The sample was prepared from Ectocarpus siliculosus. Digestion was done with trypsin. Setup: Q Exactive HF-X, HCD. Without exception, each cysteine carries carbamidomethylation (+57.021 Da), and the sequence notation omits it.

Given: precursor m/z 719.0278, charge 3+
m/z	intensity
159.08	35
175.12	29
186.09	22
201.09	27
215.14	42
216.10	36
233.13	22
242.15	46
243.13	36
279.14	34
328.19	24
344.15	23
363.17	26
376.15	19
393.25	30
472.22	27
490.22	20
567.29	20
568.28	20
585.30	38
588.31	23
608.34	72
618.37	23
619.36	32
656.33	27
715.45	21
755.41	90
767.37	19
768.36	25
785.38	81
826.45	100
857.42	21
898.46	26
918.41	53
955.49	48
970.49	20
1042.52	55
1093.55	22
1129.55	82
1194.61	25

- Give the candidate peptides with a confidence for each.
  SAGQQLAELQSSEAFSQFVK
Confidence: 99%

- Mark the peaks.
  b2 159.08 | GQ internal 186.09 | AE internal 201.09 | EL-CO internal 215.14 | b3 216.10 | QL internal 242.15 | EL internal 243.13 | b4 344.15 | FSQ internal 363.17 | y3 393.25 | b5 472.22 | b6-H2O 567.29 | b6-NH3 568.28 | b6 585.30 | y5 608.34 | y6 755.41 | b8-H2O 767.37 | b8-NH3 768.36 | b8 785.38 | y7 826.45 | b9 898.46 | y8 955.49 | y17++ 970.49 | y9 1042.52 | y10 1129.55